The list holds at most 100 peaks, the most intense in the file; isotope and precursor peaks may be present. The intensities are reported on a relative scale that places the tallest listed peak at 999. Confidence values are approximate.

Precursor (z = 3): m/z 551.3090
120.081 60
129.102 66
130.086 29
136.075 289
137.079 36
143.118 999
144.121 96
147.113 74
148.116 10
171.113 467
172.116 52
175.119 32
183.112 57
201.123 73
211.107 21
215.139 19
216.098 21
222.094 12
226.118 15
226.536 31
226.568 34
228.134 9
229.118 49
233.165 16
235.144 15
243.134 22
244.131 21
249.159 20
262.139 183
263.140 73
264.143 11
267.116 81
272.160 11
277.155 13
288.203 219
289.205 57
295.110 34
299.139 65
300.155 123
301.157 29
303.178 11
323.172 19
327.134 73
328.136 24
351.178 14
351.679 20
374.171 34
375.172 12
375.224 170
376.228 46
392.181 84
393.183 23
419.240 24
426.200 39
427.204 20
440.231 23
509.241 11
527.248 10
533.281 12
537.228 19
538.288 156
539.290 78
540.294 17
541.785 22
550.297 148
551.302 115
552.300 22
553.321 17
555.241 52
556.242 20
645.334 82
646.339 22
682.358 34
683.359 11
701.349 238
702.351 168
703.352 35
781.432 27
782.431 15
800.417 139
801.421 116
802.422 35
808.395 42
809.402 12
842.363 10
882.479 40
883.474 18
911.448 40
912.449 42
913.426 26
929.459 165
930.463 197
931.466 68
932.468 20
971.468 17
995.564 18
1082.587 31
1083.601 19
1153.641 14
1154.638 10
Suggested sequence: LGINTASLTVELHQR [0.99]
Mods: none | Formula: C71H122N22O23 | Calculated mass: 1650.9053 Da | Matched intensity: 29% | Cleavages seen: 10 of 14 | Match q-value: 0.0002 | Observed mass: 1650.905 Da | Order not shown by the fragments: L1-G2, I3-T5, L12-H13
Annotated peaks: 143.118 -> a2, 144.121 -> a2 M+1, 171.113 -> b2, 172.116 -> b2 M+1, 175.119 -> y1, 272.160 -> internal-ASL, 303.178 -> y2, 553.321 -> y4, 682.358 -> y5, 683.359 -> y5 M+1, 781.432 -> y6, 782.431 -> y6 M+1, 882.479 -> y7, 883.474 -> y7 M+1, 995.564 -> y8, 1082.587 -> y9, 1153.641 -> y10, 1154.638 -> y10 M+1
Probably mixed in: MYYPEPFR [z=2] - 295.110 -> b2, 419.240 -> y3, 645.334 -> y5, 808.395 -> y6, 971.468 -> y7

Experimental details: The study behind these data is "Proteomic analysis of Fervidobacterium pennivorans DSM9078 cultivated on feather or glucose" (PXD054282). Sample from Fervidobacterium pennivorans DSM 9078. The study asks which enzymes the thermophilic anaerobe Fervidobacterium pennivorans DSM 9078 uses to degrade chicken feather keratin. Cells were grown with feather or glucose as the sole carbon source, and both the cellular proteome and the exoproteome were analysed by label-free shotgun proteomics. enzyme=trypsin. Which instrument? Orbitrap Exploris 480.